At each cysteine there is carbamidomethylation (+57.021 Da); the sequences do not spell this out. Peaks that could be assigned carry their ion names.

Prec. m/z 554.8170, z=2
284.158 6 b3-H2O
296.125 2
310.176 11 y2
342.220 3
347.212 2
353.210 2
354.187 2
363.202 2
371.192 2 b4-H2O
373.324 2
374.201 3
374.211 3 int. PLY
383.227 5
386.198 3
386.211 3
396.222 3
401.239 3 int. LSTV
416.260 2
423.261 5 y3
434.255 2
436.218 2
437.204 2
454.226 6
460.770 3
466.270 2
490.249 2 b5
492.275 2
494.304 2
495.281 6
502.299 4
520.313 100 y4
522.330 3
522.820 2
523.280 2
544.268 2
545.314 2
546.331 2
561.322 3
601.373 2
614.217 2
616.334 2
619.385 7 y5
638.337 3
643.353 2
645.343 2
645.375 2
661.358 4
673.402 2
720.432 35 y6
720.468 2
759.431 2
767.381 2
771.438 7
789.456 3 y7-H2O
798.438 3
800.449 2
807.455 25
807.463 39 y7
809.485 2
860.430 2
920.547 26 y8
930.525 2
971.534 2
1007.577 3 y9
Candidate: TSLSTVPLYK (firm, 99%)
Calculated monoisotopic mass: 1107.6176 Da
Share of listed intensity explained: 62%
Cleavages seen: 8 of 9
Protein: CreA protein (BruAb1_1409, Q57C95)
Species: Brucella abortus

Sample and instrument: Taxon: Brucella abortus. Conditions of this sample: material: cell lysate; extract: Strep-tag affinity pull-down of MpcA (MagStrep XT beads). Enzyme: trypsin. The instrument in this experiment was timsTOF Pro.